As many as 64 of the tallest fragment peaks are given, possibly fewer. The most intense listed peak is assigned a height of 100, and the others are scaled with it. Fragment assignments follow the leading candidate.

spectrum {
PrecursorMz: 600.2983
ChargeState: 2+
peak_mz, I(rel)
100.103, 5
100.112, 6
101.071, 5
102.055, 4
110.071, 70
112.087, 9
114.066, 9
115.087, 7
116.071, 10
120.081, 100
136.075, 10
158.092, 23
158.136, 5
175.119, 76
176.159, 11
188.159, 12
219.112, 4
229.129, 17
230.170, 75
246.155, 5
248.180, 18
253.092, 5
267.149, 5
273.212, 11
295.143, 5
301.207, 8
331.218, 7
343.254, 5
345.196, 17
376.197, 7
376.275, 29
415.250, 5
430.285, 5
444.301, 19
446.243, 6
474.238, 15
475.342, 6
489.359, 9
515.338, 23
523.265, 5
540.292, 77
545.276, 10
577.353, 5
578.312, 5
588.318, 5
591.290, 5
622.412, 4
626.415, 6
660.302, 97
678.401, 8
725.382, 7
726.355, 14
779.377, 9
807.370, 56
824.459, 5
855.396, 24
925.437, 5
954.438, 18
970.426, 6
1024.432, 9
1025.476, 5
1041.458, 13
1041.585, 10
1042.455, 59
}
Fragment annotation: 175.12 is y1 +R, 246.16 is y2 +A, 540.29 is y4 +FF, 726.36 is y6 +AD, 855.40 is y7 +E, 345.20 is b1 +[TMT6plex]-D, 474.24 is b2 +E, 545.28 is b3 +A, 660.30 is b4 +D, 807.37 is b5 +F, 954.44 is b6 +F, 1025.48 is b7 +A, 158.09 is y1-NH3, 229.13 is y2-NH3, 376.20 is y3-NH3, 523.27 is y4-NH3, 446.24 is a2, 779.38 is a5, 591.29 is precursor-H2O++, 219.11 is int. FA, 267.15 is int. FF-CO, 295.14 is int. FF, 102.06 is Imm-E, 112.09 is Imm-R-NH3, 120.08 is Imm-F, 230.17 is cleaved tag
Candidate peptides:
1. [TMT6plex]-DEADFFAR - 99%
Precursor mass error: -0.1 ppm
Intensity explained: 61%
Protein: dynamin GTPase (NEMVEDRAFT_v1g191557, A7SN34)
Stretches of unproven order: none

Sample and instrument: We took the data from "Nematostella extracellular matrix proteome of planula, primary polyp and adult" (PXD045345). Sample species: Nematostella vectensis. Experimental condition: material: decellularized mesoglea (extracellular matrix). The proteins had been digested by trypsin. MS/MS acquired on Q Exactive.